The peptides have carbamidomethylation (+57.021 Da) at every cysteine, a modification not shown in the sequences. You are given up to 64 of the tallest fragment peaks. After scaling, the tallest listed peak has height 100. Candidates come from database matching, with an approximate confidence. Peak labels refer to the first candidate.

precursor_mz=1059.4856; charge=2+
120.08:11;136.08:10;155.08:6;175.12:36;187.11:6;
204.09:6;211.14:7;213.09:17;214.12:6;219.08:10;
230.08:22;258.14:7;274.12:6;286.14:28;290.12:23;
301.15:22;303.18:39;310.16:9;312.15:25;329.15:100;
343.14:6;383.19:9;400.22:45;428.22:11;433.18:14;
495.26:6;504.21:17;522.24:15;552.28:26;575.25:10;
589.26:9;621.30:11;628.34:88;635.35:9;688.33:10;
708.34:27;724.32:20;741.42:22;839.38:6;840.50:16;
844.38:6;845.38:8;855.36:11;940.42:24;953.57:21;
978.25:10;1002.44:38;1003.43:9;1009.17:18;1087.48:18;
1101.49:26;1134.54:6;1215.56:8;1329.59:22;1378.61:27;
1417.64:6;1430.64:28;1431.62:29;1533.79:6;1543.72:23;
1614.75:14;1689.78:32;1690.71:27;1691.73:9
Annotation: y(1) +R at 175.12, y(4) +ESM at 522.24, y(5) +V at 621.30, y(6) +S at 708.34, y(7) +M at 839.38, y(8) +T at 940.42, y(9) +F at 1087.48, y(10) +Q at 1215.56, y(11) +N at 1329.59, y(12) +T at 1430.64, y(13) +L at 1543.72, y(14) +A at 1614.75, b(3) +DVA at 286.14, b(4) +M(ox) at 433.18, b(5) +A at 504.21, b(6) +A at 575.25, b(7) +L at 688.33, a(2) at 187.11, a(3) at 258.14, internal AM(ox)A at 290.12, internal ALTN at 400.22, imm F at 120.08
Hits:
  DVAM(ox)AALTNQFTMSVESMR - almost certain
Modified residues: oxidation on M4; Chemical formula: C87H144N24O31S3; Precursor error: -1.2 ppm; Bonds covered: 14 of 18; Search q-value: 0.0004; Measured neutral mass: 2116.957 Da; Order taken from the database: D1-A3, E16-M18

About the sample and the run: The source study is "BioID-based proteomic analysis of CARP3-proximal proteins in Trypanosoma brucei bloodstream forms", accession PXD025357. The analysed material came from Trypanosoma brucei. Recorded for this sample: material: cells; time: bloodstream form. Cleavage enzyme: trypsin. Acquisition was done on Q Exactive. The software merged each recognised isotope cluster into one peak at charge 1.